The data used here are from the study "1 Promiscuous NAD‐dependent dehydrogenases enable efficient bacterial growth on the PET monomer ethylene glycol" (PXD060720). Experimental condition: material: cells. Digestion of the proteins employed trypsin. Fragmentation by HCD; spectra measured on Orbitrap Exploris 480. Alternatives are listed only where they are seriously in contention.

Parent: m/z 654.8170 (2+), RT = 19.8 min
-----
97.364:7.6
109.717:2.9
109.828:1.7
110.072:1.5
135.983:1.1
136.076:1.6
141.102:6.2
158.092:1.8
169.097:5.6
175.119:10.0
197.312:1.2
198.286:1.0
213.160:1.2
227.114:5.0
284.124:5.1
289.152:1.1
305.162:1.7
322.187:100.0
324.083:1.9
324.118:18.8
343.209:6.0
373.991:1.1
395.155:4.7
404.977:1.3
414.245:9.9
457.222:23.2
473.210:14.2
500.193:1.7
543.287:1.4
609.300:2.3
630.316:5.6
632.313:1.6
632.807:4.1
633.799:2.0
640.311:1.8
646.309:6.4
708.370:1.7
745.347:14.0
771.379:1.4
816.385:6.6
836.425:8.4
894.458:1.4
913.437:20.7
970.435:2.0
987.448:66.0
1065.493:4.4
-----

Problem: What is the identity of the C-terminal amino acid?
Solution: Arginine, R.

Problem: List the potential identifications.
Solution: SRNDQVATDFR
Est. probability: 0.99

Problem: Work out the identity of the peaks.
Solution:
* 175.12 = y1
* 322.19 = y2
* 609.30 = y5
* 708.37 = y6
* 836.43 = y7
* 1065.49 = y9
* 473.21 = b4
* 771.38 = b7
* 987.45 = b9
* 158.09 = y1-NH3
* 305.16 = y2-NH3
* 227.11 = b2-NH3
* 646.31 = precursor-NH3 2+